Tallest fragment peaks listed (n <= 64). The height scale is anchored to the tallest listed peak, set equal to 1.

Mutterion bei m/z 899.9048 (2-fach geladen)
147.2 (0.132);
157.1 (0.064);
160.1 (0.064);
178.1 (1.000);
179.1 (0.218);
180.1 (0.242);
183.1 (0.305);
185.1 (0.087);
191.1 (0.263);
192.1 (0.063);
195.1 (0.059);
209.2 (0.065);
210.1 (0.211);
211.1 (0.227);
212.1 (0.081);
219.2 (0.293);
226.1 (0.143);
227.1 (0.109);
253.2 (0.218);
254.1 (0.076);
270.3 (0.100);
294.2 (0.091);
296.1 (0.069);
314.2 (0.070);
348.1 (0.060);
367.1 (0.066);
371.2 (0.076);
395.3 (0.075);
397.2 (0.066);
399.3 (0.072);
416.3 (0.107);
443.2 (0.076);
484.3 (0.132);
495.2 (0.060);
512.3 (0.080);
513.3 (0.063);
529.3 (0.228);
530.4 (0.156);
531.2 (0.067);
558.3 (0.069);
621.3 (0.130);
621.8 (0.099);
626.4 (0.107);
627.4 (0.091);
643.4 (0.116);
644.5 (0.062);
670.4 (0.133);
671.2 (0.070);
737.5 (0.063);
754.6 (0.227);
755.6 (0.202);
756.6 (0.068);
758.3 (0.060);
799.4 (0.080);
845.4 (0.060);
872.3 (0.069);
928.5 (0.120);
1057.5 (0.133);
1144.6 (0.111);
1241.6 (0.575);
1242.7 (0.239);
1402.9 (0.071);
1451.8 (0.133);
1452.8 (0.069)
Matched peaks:
- y1, 147.2
- y3, 397.2
- y4, 484.3
- y6, 670.4
- y7, 799.4
- y8, 928.5
- y9, 1057.5
- y9++, 529.3
- y10, 1144.6
- y11, 1241.6
- y11++, 621.3
- y13, 1451.8
- b2, 219.2
- b3, 348.1
- b5, 558.3
- b13, 1402.9
- a2, 191.1
- y11 isotope, 1242.7
- y13 isotope, 1452.8
Putative peptide: FAEPLPSEEEGESYSK [near certain]
PTMs: none | Mass error: +0.3 ppm | Matched intensity: 35% | Bonds covered: 11 of 15 | Precursor neutral mass: 1797.795 Da

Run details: The protein sample was treated with trypsin for digestion. Dissociation method: HCD. The fragment scans are low resolution (about ±0.5 m/z).